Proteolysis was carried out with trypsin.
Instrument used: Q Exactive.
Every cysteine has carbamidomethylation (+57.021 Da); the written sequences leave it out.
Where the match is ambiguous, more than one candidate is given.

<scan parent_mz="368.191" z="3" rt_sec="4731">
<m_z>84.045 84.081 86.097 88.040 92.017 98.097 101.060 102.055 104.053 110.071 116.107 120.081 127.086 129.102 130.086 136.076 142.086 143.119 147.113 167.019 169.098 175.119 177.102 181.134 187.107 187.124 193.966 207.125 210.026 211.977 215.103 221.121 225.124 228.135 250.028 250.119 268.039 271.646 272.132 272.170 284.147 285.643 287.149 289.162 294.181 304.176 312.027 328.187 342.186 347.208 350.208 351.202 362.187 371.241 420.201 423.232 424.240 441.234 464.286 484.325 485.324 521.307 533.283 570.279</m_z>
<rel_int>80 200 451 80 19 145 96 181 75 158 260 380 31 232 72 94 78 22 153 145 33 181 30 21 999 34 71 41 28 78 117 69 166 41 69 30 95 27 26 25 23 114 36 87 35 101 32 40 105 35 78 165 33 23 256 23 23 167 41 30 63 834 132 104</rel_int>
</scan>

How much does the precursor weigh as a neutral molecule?
First m/z − 1.00728, then × 3: 1101.551 Da.

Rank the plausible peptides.
FRHELMNR, confident

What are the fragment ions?
175.119 -> y1; 289.162 -> y2; 420.201 -> y3; 533.283 -> y4; 304.176 -> b2; 441.234 -> b3; 221.121 -> b3^2; 570.279 -> b4; 285.643 -> b4^2; 342.186 -> b5^2; 272.132 -> y2-NH3; 287.149 -> b2-NH3; 362.187 -> parent-H2O^3; 84.045 -> immonium E-H2O; 86.097 -> immonium L/I; 102.055 -> immonium E; 104.053 -> immonium M; 110.071 -> immonium H; 120.081 -> immonium F

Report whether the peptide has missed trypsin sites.
Missed cleavage count: 1; located after R2.

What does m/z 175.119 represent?
The annotation at m/z 175.119 is y1, which stands for the last residue (R), charge 1+.

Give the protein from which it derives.
RE23625p (HspB8, Q8IQW5), residues 44 to 51; number of other genes with the same peptide: 1.